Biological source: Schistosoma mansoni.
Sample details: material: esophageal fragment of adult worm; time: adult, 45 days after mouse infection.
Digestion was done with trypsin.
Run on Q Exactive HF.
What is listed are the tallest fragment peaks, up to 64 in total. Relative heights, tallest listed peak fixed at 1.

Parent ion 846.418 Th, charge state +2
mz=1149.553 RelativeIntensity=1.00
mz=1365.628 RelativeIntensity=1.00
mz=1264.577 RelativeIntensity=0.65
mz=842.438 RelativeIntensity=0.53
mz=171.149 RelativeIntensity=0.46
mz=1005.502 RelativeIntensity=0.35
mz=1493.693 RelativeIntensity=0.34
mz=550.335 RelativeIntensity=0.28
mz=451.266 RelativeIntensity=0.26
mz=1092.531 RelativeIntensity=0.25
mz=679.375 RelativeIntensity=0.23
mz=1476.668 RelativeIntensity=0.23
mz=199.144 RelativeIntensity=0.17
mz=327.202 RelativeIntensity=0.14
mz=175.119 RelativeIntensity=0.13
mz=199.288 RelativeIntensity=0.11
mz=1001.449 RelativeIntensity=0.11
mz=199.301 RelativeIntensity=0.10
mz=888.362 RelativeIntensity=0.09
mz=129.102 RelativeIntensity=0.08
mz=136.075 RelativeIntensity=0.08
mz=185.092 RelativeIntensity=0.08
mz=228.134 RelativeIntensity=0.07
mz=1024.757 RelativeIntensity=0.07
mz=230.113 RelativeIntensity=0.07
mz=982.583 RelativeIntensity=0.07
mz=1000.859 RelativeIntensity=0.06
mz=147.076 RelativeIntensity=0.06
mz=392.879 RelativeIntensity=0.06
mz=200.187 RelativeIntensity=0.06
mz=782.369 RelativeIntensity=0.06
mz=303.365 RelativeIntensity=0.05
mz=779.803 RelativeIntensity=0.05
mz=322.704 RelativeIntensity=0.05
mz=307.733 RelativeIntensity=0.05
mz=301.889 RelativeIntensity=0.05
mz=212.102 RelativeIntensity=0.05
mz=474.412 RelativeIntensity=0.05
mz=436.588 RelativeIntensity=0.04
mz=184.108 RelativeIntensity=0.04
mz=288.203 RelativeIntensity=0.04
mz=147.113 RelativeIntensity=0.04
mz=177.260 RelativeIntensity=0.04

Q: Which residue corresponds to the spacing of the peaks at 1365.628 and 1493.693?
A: The match is glutamine (Q): gap 128.065, residue mass 128.059.

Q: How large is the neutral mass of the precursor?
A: First m/z − 1.00728, then × 2: 1690.821 Da.

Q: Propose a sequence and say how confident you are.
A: VVQTDGSYYEVYLR 99%

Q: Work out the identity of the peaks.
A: imm Y (136.075) | a(2) (171.149) | y(1) (175.119) | b(2) (199.144) | internal-QT-H2O (212.102) | internal-VQ (228.134) | internal-QT (230.113) | y(2) (288.203) | b(3) (327.202) | y(3) (451.266) | y(4) (550.335) | y(5) (679.375) | y(6) (842.438) | y(7) (1005.502) | y(8) (1092.531) | y(9) (1149.553) | y(10) (1264.577) | y(11) (1365.628) | y(12)-NH3 (1476.668) | y(12) (1493.693)

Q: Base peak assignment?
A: The ion observed at m/z 1149.553 is y(9). It represents the last 9 residues (GSYYEVYLR), charge 1+.

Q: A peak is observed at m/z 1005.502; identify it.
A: The m/z 1005.502 peak is y(7), meaning the last 7 residues (YYEVYLR), charge 1+.

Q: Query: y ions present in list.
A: y1, y2, y3, y4, y5, y6, y7, y8, y9, y10, y11 and y12.

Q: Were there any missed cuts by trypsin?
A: No, none.